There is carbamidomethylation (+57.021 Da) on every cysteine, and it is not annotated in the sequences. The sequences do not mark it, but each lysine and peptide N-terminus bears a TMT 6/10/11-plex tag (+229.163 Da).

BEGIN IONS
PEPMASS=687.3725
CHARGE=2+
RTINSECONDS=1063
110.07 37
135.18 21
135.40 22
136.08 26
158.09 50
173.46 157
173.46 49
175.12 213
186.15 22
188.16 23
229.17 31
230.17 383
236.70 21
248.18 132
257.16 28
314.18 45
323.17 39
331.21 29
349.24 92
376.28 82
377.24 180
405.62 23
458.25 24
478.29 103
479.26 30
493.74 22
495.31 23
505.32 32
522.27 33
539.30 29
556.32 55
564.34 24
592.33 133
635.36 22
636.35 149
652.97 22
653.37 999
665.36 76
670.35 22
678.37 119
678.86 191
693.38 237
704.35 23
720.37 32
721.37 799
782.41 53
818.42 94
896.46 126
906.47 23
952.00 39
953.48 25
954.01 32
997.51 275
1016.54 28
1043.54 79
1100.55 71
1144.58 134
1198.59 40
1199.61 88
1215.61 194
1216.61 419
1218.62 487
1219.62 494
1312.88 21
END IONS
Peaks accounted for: 175.12 -> y1, 331.21 -> y3, 556.32 -> y5, 653.37 -> y6, 782.41 -> y7, 896.46 -> y8, 997.51 -> y9, 377.24 -> b1, 478.29 -> b2, 592.33 -> b3, 721.37 -> b4, 818.42 -> b5, 1043.54 -> b7, 1100.55 -> b8, 1199.61 -> b9, 158.09 -> y1-NH3, 257.16 -> y2-NH3, 314.18 -> y3-NH3, 539.30 -> y5-NH3, 636.35 -> y6-NH3, 704.35 -> b4-NH3, 349.24 -> a1, 564.34 -> a3, 693.38 -> a4, 678.37 -> precursor-H2O^2, 678.86 -> precursor-NH3^2, 323.17 -> internal PPQ, 479.26 -> internal PPQGV, 230.17 -> cleaved tag
Peptide call: FTNEPPQGVR - 99%
Precursor mass error: +0.2 ppm | Bonds covered: 8 of 9 | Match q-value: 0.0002 | Organism: Homo sapiens | Neutral mass: 1372.730 Da

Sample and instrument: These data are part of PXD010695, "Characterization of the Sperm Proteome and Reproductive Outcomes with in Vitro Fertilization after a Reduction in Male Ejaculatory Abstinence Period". The sample comes from Homo sapiens. Protease for the digest: trypsin. Data were collected with HCD fragmentation on Orbitrap Fusion.